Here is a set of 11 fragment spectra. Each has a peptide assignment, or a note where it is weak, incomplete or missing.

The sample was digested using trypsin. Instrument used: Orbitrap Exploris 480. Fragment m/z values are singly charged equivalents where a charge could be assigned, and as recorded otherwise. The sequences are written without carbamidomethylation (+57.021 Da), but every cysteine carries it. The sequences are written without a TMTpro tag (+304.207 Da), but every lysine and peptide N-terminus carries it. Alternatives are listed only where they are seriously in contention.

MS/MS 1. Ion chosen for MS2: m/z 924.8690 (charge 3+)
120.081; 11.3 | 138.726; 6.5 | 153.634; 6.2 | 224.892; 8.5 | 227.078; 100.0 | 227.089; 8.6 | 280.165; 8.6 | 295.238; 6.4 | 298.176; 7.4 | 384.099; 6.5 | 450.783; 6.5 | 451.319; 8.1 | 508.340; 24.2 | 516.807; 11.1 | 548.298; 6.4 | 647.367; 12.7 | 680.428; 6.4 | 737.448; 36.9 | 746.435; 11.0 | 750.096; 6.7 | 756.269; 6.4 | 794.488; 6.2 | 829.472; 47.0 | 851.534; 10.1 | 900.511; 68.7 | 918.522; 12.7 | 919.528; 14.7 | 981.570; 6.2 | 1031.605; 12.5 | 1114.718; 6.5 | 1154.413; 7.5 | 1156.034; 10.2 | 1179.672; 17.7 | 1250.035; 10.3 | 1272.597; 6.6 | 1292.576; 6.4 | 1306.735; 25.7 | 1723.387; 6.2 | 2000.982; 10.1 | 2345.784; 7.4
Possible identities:
1. AGDVVTALFQPLSFTALGATGK (90%)
Neutral mass: 2771.585 Da
Peak labels:
120.081; 11.3 "Imm-F" | 138.726; 6.5 "unassigned" | 153.634; 6.2 "unassigned" | 224.892; 8.5 "unassigned" | 227.078; 100.0 "unassigned" | 227.089; 8.6 "unassigned" | 280.165; 8.6 "internal PLS-H2O" | 295.238; 6.4 "unassigned" | 298.176; 7.4 "internal PLS" | 384.099; 6.5 "unassigned" | 450.783; 6.5 "unassigned" | 451.319; 8.1 "y1" | 508.340; 24.2 "y2" | 516.807; 11.1 "unassigned" | 548.298; 6.4 "b3" | 647.367; 12.7 "b4" | 680.428; 6.4 "y4" | 737.448; 36.9 "y5" | 746.435; 11.0 "b5" | 750.096; 6.7 "unassigned" | 756.269; 6.4 "unassigned" | 794.488; 6.2 "unassigned" | 829.472; 47.0 "b6-H2O" | 851.534; 10.1 "unassigned" | 900.511; 68.7 "b7-H2O" | 918.522; 12.7 "b7" | 919.528; 14.7 "y15-NH3^2" | 981.570; 6.2 "unassigned" | 1031.605; 12.5 "b8" | 1114.718; 6.5 "unassigned" | 1154.413; 7.5 "unassigned" | 1156.034; 10.2 "unassigned" | 1179.672; 17.7 "unassigned" | 1250.035; 10.3 "unassigned" | 1272.597; 6.6 "unassigned" | 1292.576; 6.4 "unassigned" | 1306.735; 25.7 "b10" | 1723.387; 6.2 "unassigned" | 2000.982; 10.1 "unassigned" | 2345.784; 7.4 "unassigned"

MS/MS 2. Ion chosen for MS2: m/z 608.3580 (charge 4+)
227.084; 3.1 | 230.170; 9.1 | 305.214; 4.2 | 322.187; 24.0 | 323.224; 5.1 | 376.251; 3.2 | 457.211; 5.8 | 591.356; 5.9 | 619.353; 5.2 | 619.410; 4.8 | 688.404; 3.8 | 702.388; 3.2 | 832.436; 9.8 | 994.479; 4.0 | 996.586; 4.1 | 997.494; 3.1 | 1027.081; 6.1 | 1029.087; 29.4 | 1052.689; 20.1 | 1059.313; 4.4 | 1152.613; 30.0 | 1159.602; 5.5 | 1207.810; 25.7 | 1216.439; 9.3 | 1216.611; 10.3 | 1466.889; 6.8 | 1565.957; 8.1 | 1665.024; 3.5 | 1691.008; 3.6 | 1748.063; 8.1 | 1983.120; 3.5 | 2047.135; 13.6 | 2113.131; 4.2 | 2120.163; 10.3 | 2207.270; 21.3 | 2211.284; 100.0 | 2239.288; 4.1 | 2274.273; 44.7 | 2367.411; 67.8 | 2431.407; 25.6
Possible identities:
1. AGWM(+15.99)VVSGDKRPAK (90%)
Neutral mass: 2429.403 Da
Peak labels:
227.084; 3.1 "unassigned" | 230.170; 9.1 "unassigned" | 305.214; 4.2 "intact tag" | 322.187; 24.0 "unassigned" | 323.224; 5.1 "unassigned" | 376.251; 3.2 "b1" | 457.211; 5.8 "unassigned" | 591.356; 5.9 "a3" | 619.353; 5.2 "b3" | 619.410; 4.8 "y3" | 688.404; 3.8 "unassigned" | 702.388; 3.2 "b4-CH4SO" | 832.436; 9.8 "unassigned" | 994.479; 4.0 "unassigned" | 996.586; 4.1 "unassigned" | 997.494; 3.1 "unassigned" | 1027.081; 6.1 "unassigned" | 1029.087; 29.4 "unassigned" | 1052.689; 20.1 "unassigned" | 1059.313; 4.4 "unassigned" | 1152.613; 30.0 "unassigned" | 1159.602; 5.5 "b9-CH4SO" | 1207.810; 25.7 "y5" | 1216.439; 9.3 "unassigned" | 1216.611; 10.3 "unassigned" | 1466.889; 6.8 "y8" | 1565.957; 8.1 "y9" | 1665.024; 3.5 "y10" | 1691.008; 3.6 "unassigned" | 1748.063; 8.1 "y11-CH4SO" | 1983.120; 3.5 "unassigned" | 2047.135; 13.6 "unassigned" | 2113.131; 4.2 "unassigned" | 2120.163; 10.3 "unassigned" | 2207.270; 21.3 "unassigned" | 2211.284; 100.0 "unassigned" | 2239.288; 4.1 "unassigned" | 2274.273; 44.7 "unassigned" | 2367.411; 67.8 "unassigned" | 2431.407; 25.6 "unassigned"

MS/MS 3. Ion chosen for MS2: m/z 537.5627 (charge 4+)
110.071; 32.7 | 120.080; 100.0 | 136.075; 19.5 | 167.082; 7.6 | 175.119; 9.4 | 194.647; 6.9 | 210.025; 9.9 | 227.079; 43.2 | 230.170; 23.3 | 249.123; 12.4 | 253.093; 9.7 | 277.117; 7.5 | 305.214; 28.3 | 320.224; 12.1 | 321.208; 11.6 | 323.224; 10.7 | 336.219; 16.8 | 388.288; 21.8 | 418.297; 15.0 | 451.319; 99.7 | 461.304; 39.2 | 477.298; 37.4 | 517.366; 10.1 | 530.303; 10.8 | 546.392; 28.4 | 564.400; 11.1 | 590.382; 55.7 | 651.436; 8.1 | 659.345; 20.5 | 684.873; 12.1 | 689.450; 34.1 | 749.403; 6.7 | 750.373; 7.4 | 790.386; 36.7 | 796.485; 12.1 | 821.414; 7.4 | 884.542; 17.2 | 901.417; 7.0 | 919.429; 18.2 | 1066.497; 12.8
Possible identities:
1. TALVIAEHDNQSIK (99%)
Neutral mass: 2146.222 Da
Peak labels:
110.071; 32.7 "Imm-H" | 120.080; 100.0 "unassigned" | 136.075; 19.5 "unassigned" | 167.082; 7.6 "unassigned" | 175.119; 9.4 "unassigned" | 194.647; 6.9 "unassigned" | 210.025; 9.9 "unassigned" | 227.079; 43.2 "unassigned" | 230.170; 23.3 "unassigned" | 249.123; 12.4 "unassigned" | 253.093; 9.7 "unassigned" | 277.117; 7.5 "unassigned" | 305.214; 28.3 "intact tag" | 320.224; 12.1 "unassigned" | 321.208; 11.6 "unassigned" | 323.224; 10.7 "unassigned" | 336.219; 16.8 "unassigned" | 388.288; 21.8 "unassigned" | 418.297; 15.0 "unassigned" | 451.319; 99.7 "y1" | 461.304; 39.2 "unassigned" | 477.298; 37.4 "b2" | 517.366; 10.1 "unassigned" | 530.303; 10.8 "unassigned" | 546.392; 28.4 "y2-H2O" | 564.400; 11.1 "y2" | 590.382; 55.7 "b3" | 651.436; 8.1 "y3" | 659.345; 20.5 "unassigned" | 684.873; 12.1 "b10^2" | 689.450; 34.1 "b4" | 749.403; 6.7 "unassigned" | 750.373; 7.4 "unassigned" | 790.386; 36.7 "unassigned" | 796.485; 12.1 "unassigned" | 821.414; 7.4 "unassigned" | 884.542; 17.2 "unassigned" | 901.417; 7.0 "unassigned" | 919.429; 18.2 "unassigned" | 1066.497; 12.8 "unassigned"

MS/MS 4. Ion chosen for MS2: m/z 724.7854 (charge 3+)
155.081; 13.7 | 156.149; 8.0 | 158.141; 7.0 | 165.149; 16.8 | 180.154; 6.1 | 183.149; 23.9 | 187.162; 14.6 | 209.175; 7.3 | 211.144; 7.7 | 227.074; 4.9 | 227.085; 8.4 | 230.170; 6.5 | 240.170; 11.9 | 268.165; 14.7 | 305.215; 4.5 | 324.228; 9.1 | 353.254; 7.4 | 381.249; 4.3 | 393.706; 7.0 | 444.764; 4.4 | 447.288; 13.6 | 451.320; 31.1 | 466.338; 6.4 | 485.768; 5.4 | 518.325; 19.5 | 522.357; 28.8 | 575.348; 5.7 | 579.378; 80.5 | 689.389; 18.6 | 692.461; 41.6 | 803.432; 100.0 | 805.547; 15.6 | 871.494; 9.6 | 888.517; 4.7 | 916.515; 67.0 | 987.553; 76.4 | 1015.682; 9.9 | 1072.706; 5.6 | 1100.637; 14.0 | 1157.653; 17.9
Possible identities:
1. AAAGNNIAIGPILLGAK (99%)
Neutral mass: 2171.334 Da
Peak labels:
155.081; 13.7 "internal GP" | 156.149; 8.0 "unassigned" | 158.141; 7.0 "unassigned" | 165.149; 16.8 "unassigned" | 180.154; 6.1 "unassigned" | 183.149; 23.9 "internal PI-CO" | 187.162; 14.6 "unassigned" | 209.175; 7.3 "unassigned" | 211.144; 7.7 "internal PI" | 227.074; 4.9 "unassigned" | 227.085; 8.4 "unassigned" | 230.170; 6.5 "unassigned" | 240.170; 11.9 "unassigned" | 268.165; 14.7 "internal IGP" | 305.215; 4.5 "intact tag" | 324.228; 9.1 "internal PIL" | 353.254; 7.4 "unassigned" | 381.249; 4.3 "internal IGPI" | 393.706; 7.0 "unassigned" | 444.764; 4.4 "unassigned" | 447.288; 13.6 "b2" | 451.320; 31.1 "y1" | 466.338; 6.4 "unassigned" | 485.768; 5.4 "unassigned" | 518.325; 19.5 "b3" | 522.357; 28.8 "y2" | 575.348; 5.7 "b4" | 579.378; 80.5 "y3" | 689.389; 18.6 "b5" | 692.461; 41.6 "y4" | 803.432; 100.0 "b6" | 805.547; 15.6 "y5" | 871.494; 9.6 "unassigned" | 888.517; 4.7 "a7" | 916.515; 67.0 "b7" | 987.553; 76.4 "b8" | 1015.682; 9.9 "y7" | 1072.706; 5.6 "y8" | 1100.637; 14.0 "b9" | 1157.653; 17.9 "b10"

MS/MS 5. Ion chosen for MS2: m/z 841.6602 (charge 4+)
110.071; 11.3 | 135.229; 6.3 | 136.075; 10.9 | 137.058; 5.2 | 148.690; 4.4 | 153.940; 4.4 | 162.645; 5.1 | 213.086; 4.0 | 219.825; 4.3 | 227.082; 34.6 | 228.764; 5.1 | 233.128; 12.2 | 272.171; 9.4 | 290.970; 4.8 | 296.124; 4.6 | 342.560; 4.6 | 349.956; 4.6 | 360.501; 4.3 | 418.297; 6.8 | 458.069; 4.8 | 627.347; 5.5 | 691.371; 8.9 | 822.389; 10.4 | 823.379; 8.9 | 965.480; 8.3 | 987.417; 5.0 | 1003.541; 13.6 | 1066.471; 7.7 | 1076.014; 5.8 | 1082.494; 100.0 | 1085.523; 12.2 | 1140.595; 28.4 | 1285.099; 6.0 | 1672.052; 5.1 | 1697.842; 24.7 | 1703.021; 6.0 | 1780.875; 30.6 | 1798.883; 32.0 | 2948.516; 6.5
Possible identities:
1. ATLSYYHLQSNDTPDTGIPYNNGTFNR (90%)
Neutral mass: 3362.612 Da
Peak labels:
110.071; 11.3 "Imm-H" | 135.229; 6.3 "unassigned" | 136.075; 10.9 "Imm-Y" | 137.058; 5.2 "unassigned" | 148.690; 4.4 "unassigned" | 153.940; 4.4 "unassigned" | 162.645; 5.1 "unassigned" | 213.086; 4.0 "internal PD" | 219.825; 4.3 "unassigned" | 227.082; 34.6 "unassigned" | 228.764; 5.1 "unassigned" | 233.128; 12.2 "unassigned" | 272.171; 9.4 "unassigned" | 290.970; 4.8 "unassigned" | 296.124; 4.6 "unassigned" | 342.560; 4.6 "unassigned" | 349.956; 4.6 "unassigned" | 360.501; 4.3 "unassigned" | 418.297; 6.8 "unassigned" | 458.069; 4.8 "unassigned" | 627.347; 5.5 "b8^2" | 691.371; 8.9 "b9^2" | 822.389; 10.4 "y7" | 823.379; 8.9 "unassigned" | 965.480; 8.3 "unassigned" | 987.417; 5.0 "unassigned" | 1003.541; 13.6 "b6" | 1066.471; 7.7 "unassigned" | 1076.014; 5.8 "b17-H2O^2" | 1082.494; 100.0 "y9" | 1085.523; 12.2 "unassigned" | 1140.595; 28.4 "b7" | 1285.099; 6.0 "unassigned" | 1672.052; 5.1 "unassigned" | 1697.842; 24.7 "b12" | 1703.021; 6.0 "unassigned" | 1780.875; 30.6 "b13-H2O" | 1798.883; 32.0 "b13" | 2948.516; 6.5 "unassigned"

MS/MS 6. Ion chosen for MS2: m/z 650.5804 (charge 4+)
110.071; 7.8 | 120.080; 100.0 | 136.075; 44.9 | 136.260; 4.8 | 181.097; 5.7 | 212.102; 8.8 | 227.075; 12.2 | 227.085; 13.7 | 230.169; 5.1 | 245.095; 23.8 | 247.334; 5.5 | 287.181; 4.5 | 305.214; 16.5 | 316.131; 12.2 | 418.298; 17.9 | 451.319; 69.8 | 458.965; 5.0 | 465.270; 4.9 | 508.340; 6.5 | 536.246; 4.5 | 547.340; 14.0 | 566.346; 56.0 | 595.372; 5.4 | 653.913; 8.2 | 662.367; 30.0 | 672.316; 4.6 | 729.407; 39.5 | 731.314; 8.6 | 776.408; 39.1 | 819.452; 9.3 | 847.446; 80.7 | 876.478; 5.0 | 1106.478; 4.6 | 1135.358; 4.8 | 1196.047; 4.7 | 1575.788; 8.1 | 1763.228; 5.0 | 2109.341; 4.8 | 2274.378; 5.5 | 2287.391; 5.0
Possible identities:
1. LEDNAPM(+15.99)AAGGFTQFYDK (99%)
Neutral mass: 2598.292 Da
Peak labels:
110.071; 7.8 "unassigned" | 120.080; 100.0 "Imm-F" | 136.075; 44.9 "Imm-Y" | 136.260; 4.8 "unassigned" | 181.097; 5.7 "unassigned" | 212.102; 8.8 "unassigned" | 227.075; 12.2 "unassigned" | 227.085; 13.7 "unassigned" | 230.169; 5.1 "unassigned" | 245.095; 23.8 "internal PM(+15.99)" | 247.334; 5.5 "unassigned" | 287.181; 4.5 "unassigned" | 305.214; 16.5 "intact tag" | 316.131; 12.2 "internal APM(+15.99)" | 418.298; 17.9 "b1" | 451.319; 69.8 "y1" | 458.965; 5.0 "unassigned" | 465.270; 4.9 "unassigned" | 508.340; 6.5 "unassigned" | 536.246; 4.5 "unassigned" | 547.340; 14.0 "b2" | 566.346; 56.0 "y2" | 595.372; 5.4 "unassigned" | 653.913; 8.2 "unassigned" | 662.367; 30.0 "b3" | 672.316; 4.6 "unassigned" | 729.407; 39.5 "y3" | 731.314; 8.6 "unassigned" | 776.408; 39.1 "b4" | 819.452; 9.3 "a5" | 847.446; 80.7 "b5" | 876.478; 5.0 "y4" | 1106.478; 4.6 "unassigned" | 1135.358; 4.8 "unassigned" | 1196.047; 4.7 "unassigned" | 1575.788; 8.1 "unassigned" | 1763.228; 5.0 "unassigned" | 2109.341; 4.8 "unassigned" | 2274.378; 5.5 "unassigned" | 2287.391; 5.0 "unassigned"

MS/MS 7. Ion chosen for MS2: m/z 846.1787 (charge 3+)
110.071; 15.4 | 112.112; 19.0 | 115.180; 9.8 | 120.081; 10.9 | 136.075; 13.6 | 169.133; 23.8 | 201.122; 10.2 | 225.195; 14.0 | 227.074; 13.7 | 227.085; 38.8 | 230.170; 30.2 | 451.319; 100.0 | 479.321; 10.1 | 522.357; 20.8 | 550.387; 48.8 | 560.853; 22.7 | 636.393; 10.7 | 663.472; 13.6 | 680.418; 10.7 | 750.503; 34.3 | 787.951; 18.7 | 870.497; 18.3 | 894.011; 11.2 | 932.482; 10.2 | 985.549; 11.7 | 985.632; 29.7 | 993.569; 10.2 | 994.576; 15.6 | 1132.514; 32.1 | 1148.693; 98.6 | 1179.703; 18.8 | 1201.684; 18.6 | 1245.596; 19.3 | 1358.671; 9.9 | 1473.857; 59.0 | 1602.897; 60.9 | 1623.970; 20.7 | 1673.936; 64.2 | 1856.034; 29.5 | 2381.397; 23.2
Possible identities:
1. TKFYPIDEALSLVK (99%)
Neutral mass: 2535.514 Da
Peak labels:
110.071; 15.4 "unassigned" | 112.112; 19.0 "unassigned" | 115.180; 9.8 "unassigned" | 120.081; 10.9 "Imm-F" | 136.075; 13.6 "Imm-Y" | 169.133; 23.8 "unassigned" | 201.122; 10.2 "internal LS" | 225.195; 14.0 "unassigned" | 227.074; 13.7 "unassigned" | 227.085; 38.8 "unassigned" | 230.170; 30.2 "unassigned" | 451.319; 100.0 "y1" | 479.321; 10.1 "unassigned" | 522.357; 20.8 "unassigned" | 550.387; 48.8 "y2" | 560.853; 22.7 "unassigned" | 636.393; 10.7 "unassigned" | 663.472; 13.6 "y3" | 680.418; 10.7 "unassigned" | 750.503; 34.3 "y4" | 787.951; 18.7 "unassigned" | 870.497; 18.3 "unassigned" | 894.011; 11.2 "b10^2" | 932.482; 10.2 "unassigned" | 985.549; 11.7 "b12-NH3^2" | 985.632; 29.7 "b3" | 993.569; 10.2 "unassigned" | 994.576; 15.6 "unassigned" | 1132.514; 32.1 "unassigned" | 1148.693; 98.6 "b4" | 1179.703; 18.8 "unassigned" | 1201.684; 18.6 "unassigned" | 1245.596; 19.3 "unassigned" | 1358.671; 9.9 "unassigned" | 1473.857; 59.0 "b7" | 1602.897; 60.9 "b8" | 1623.970; 20.7 "unassigned" | 1673.936; 64.2 "b9" | 1856.034; 29.5 "b11-H2O" | 2381.397; 23.2 "unassigned"

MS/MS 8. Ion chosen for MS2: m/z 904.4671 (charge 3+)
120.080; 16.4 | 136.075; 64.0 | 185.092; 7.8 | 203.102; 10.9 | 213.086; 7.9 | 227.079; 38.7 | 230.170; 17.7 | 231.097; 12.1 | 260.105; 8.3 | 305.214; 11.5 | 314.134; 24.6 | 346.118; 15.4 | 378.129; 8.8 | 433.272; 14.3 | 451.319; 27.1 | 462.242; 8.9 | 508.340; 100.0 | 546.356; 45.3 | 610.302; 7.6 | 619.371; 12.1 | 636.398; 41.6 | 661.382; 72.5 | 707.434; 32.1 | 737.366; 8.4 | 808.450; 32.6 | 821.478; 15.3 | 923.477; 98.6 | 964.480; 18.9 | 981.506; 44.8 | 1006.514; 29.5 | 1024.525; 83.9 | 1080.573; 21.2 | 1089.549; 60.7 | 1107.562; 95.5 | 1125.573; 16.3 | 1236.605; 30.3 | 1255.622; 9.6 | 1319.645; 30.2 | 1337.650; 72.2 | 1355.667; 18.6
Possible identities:
1. GAIDFDTTETYIVCNAQGK (99%)
Neutral mass: 2710.379 Da
Peak labels:
120.080; 16.4 "Imm-F" | 136.075; 64.0 "Imm-Y" | 185.092; 7.8 "internal TT-H2O" | 203.102; 10.9 "internal TT" | 213.086; 7.9 "internal TE-H2O" | 227.079; 38.7 "unassigned" | 230.170; 17.7 "unassigned" | 231.097; 12.1 "internal TE" | 260.105; 8.3 "internal VC" | 305.214; 11.5 "intact tag" | 314.134; 24.6 "unassigned" | 346.118; 15.4 "internal CNA" | 378.129; 8.8 "internal DFD" | 433.272; 14.3 "b2" | 451.319; 27.1 "y1" | 462.242; 8.9 "unassigned" | 508.340; 100.0 "y2" | 546.356; 45.3 "b3" | 610.302; 7.6 "unassigned" | 619.371; 12.1 "y3-NH3" | 636.398; 41.6 "y3" | 661.382; 72.5 "b4" | 707.434; 32.1 "y4" | 737.366; 8.4 "unassigned" | 808.450; 32.6 "b5" | 821.478; 15.3 "y5" | 923.477; 98.6 "b6" | 964.480; 18.9 "y6-NH3" | 981.506; 44.8 "y6" | 1006.514; 29.5 "b7-H2O" | 1024.525; 83.9 "b7" | 1080.573; 21.2 "y7" | 1089.549; 60.7 "unassigned" | 1107.562; 95.5 "b8-H2O" | 1125.573; 16.3 "b8" | 1236.605; 30.3 "b9-H2O" | 1255.622; 9.6 "unassigned" | 1319.645; 30.2 "unassigned" | 1337.650; 72.2 "b10-H2O" | 1355.667; 18.6 "b10"

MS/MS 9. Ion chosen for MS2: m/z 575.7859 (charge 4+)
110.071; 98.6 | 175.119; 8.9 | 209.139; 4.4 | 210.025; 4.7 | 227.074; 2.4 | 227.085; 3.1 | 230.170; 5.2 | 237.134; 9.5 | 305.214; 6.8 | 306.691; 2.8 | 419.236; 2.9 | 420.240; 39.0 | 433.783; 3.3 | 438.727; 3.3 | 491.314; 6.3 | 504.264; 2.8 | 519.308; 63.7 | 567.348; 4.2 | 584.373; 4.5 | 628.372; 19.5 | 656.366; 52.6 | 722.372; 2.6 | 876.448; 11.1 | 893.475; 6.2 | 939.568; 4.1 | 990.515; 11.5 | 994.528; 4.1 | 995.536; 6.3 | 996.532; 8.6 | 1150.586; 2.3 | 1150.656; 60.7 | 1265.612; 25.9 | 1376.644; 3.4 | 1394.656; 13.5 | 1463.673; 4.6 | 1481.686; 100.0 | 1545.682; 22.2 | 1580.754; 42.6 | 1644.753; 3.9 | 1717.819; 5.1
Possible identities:
1. DVHVSEGSNNPGPRPM(+15.99)MR (50%)
2. DVHVSEGSNNPGPRPMM(+15.99)R (35%)
The fragments leave the site open.
Neutral mass: 2299.114 Da
Peak labels for the leading candidate:
110.071; 98.6 "Imm-H" | 175.119; 8.9 "y1" | 209.139; 4.4 "internal VH-CO" | 210.025; 4.7 "unassigned" | 227.074; 2.4 "unassigned" | 227.085; 3.1 "unassigned" | 230.170; 5.2 "unassigned" | 237.134; 9.5 "internal VH" | 305.214; 6.8 "intact tag" | 306.691; 2.8 "unassigned" | 419.236; 2.9 "unassigned" | 420.240; 39.0 "b1" | 433.783; 3.3 "unassigned" | 438.727; 3.3 "unassigned" | 491.314; 6.3 "a2" | 504.264; 2.8 "unassigned" | 519.308; 63.7 "b2" | 567.348; 4.2 "unassigned" | 584.373; 4.5 "unassigned" | 628.372; 19.5 "a3" | 656.366; 52.6 "b3" | 722.372; 2.6 "unassigned" | 876.448; 11.1 "unassigned" | 893.475; 6.2 "y8-CH4SO" | 939.568; 4.1 "unassigned" | 990.515; 11.5 "unassigned" | 994.528; 4.1 "unassigned" | 995.536; 6.3 "unassigned" | 996.532; 8.6 "unassigned" | 1150.586; 2.3 "unassigned" | 1150.656; 60.7 "unassigned" | 1265.612; 25.9 "y12-CH4SO" | 1376.644; 3.4 "unassigned" | 1394.656; 13.5 "y13-CH4SO" | 1463.673; 4.6 "unassigned" | 1481.686; 100.0 "y14-CH4SO" | 1545.682; 22.2 "y14" | 1580.754; 42.6 "y15-CH4SO" | 1644.753; 3.9 "y15" | 1717.819; 5.1 "y16-CH4SO"

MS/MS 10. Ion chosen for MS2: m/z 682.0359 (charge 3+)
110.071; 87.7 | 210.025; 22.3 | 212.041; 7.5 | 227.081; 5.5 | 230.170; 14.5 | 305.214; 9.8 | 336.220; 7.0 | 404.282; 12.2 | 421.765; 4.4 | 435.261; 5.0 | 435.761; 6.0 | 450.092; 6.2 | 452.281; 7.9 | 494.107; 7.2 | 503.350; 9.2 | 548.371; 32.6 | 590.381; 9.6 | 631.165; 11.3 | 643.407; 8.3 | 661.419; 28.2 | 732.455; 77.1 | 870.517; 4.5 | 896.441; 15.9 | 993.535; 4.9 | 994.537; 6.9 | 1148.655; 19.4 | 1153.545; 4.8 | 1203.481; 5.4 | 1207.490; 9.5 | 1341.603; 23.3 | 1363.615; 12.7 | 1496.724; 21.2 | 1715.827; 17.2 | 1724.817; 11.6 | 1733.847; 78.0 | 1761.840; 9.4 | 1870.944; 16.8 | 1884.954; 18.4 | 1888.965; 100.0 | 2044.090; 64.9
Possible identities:
1. FSNQDLSERDPK (90%)
Neutral mass: 2043.086 Da
Peak labels:
110.071; 87.7 "unassigned" | 210.025; 22.3 "unassigned" | 212.041; 7.5 "unassigned" | 227.081; 5.5 "unassigned" | 230.170; 14.5 "unassigned" | 305.214; 9.8 "intact tag" | 336.220; 7.0 "unassigned" | 404.282; 12.2 "unassigned" | 421.765; 4.4 "unassigned" | 435.261; 5.0 "unassigned" | 435.761; 6.0 "unassigned" | 450.092; 6.2 "unassigned" | 452.281; 7.9 "b1" | 494.107; 7.2 "unassigned" | 503.350; 9.2 "unassigned" | 548.371; 32.6 "y2" | 590.381; 9.6 "unassigned" | 631.165; 11.3 "unassigned" | 643.407; 8.3 "unassigned" | 661.419; 28.2 "unassigned" | 732.455; 77.1 "unassigned" | 870.517; 4.5 "unassigned" | 896.441; 15.9 "b5" | 993.535; 4.9 "unassigned" | 994.537; 6.9 "unassigned" | 1148.655; 19.4 "y7" | 1153.545; 4.8 "unassigned" | 1203.481; 5.4 "unassigned" | 1207.490; 9.5 "unassigned" | 1341.603; 23.3 "unassigned" | 1363.615; 12.7 "unassigned" | 1496.724; 21.2 "b10" | 1715.827; 17.2 "unassigned" | 1724.817; 11.6 "unassigned" | 1733.847; 78.0 "unassigned" | 1761.840; 9.4 "unassigned" | 1870.944; 16.8 "unassigned" | 1884.954; 18.4 "unassigned" | 1888.965; 100.0 "unassigned" | 2044.090; 64.9 "parent"

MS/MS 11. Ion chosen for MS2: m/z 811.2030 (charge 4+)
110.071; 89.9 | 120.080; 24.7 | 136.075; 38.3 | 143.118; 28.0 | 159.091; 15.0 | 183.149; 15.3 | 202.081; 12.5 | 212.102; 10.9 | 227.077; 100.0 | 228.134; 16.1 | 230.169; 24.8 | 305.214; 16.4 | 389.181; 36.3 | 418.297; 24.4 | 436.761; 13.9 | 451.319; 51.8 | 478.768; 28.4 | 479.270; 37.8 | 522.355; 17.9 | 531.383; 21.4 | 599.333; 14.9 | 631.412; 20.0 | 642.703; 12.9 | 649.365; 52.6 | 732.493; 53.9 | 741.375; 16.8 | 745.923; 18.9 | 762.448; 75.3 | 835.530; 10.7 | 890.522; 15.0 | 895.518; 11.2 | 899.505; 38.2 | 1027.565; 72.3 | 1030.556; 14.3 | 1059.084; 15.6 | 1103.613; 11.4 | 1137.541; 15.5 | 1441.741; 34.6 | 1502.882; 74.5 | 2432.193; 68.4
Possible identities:
1. GMGVIHGAVADELANPASAILDIDRK (90%)
Neutral mass: 3240.783 Da
Peak labels:
110.071; 89.9 "Imm-H" | 120.080; 24.7 "unassigned" | 136.075; 38.3 "unassigned" | 143.118; 28.0 "unassigned" | 159.091; 15.0 "unassigned" | 183.149; 15.3 "unassigned" | 202.081; 12.5 "unassigned" | 212.102; 10.9 "internal NP" | 227.077; 100.0 "unassigned" | 228.134; 16.1 "internal GAV" | 230.169; 24.8 "unassigned" | 305.214; 16.4 "intact tag" | 389.181; 36.3 "unassigned" | 418.297; 24.4 "unassigned" | 436.761; 13.9 "unassigned" | 451.319; 51.8 "y1" | 478.768; 28.4 "b7^2" | 479.270; 37.8 "unassigned" | 522.355; 17.9 "unassigned" | 531.383; 21.4 "unassigned" | 599.333; 14.9 "b10^2" | 631.412; 20.0 "unassigned" | 642.703; 12.9 "unassigned" | 649.365; 52.6 "b4" | 732.493; 53.9 "unassigned" | 741.375; 16.8 "unassigned" | 745.923; 18.9 "unassigned" | 762.448; 75.3 "b5" | 835.530; 10.7 "y4" | 890.522; 15.0 "unassigned" | 895.518; 11.2 "unassigned" | 899.505; 38.2 "b6" | 1027.565; 72.3 "b8" | 1030.556; 14.3 "unassigned" | 1059.084; 15.6 "unassigned" | 1103.613; 11.4 "unassigned" | 1137.541; 15.5 "unassigned" | 1441.741; 34.6 "b12" | 1502.882; 74.5 "y11" | 2432.193; 68.4 "unassigned"